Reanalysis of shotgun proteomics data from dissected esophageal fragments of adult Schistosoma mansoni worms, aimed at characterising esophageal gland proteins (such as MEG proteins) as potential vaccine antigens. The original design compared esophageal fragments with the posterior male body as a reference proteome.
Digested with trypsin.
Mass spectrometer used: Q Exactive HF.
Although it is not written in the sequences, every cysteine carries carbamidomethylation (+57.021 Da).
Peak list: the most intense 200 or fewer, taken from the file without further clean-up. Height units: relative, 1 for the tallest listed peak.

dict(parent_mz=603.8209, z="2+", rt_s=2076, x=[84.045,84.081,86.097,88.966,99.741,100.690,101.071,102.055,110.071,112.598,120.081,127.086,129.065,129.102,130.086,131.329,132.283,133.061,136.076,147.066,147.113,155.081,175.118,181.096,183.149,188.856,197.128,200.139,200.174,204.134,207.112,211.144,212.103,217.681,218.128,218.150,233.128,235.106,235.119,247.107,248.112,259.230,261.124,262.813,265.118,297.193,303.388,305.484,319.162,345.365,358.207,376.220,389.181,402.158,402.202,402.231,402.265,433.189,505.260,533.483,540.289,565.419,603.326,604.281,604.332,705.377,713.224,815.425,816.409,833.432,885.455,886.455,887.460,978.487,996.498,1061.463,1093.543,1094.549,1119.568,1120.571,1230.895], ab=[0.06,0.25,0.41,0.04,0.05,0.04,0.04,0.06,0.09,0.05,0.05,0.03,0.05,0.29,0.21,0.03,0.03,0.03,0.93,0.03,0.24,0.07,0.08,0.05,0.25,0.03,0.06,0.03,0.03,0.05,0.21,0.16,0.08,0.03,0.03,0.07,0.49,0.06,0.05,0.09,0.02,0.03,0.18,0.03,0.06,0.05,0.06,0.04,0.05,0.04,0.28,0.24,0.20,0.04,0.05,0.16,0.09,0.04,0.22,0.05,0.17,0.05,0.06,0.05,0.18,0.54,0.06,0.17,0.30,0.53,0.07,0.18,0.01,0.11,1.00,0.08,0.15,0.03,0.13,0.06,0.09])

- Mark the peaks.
  imm E-H2O = 84.05, imm K-NH3 = 84.08, imm L/I = 86.10, imm Q = 101.07, imm E = 102.06, y1-H2O = 129.10, y1-NH3 = 130.09, imm Y = 136.08, y1 = 147.11, a2 = 183.15, y2-H2O = 200.14, b2 = 211.14, y2 = 218.15, int. PY-CO = 233.13, int. PY = 261.12, y4-H2O = 358.21, y4 = 376.22, int. PYQ = 389.18, y5 = 505.26, y7 = 705.38, y8-H2O = 815.43, y8-NH3 = 816.41, y8 = 833.43, y9-H2O = 978.49, y9 = 996.50, y10 = 1093.54, y10 M+1 = 1094.55

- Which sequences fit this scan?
  LPYQTVEGTAK
Est. probability: 99%
Also possible: n/a

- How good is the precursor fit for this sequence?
  m/z calculated: 603.8219. Resulting error: -1.6 ppm.

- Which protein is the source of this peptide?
  Putative sodium/calcium exchanger (A0A3Q0KQ49), residues 527 to 537 (shared; other genes: 2).

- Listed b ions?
  b2.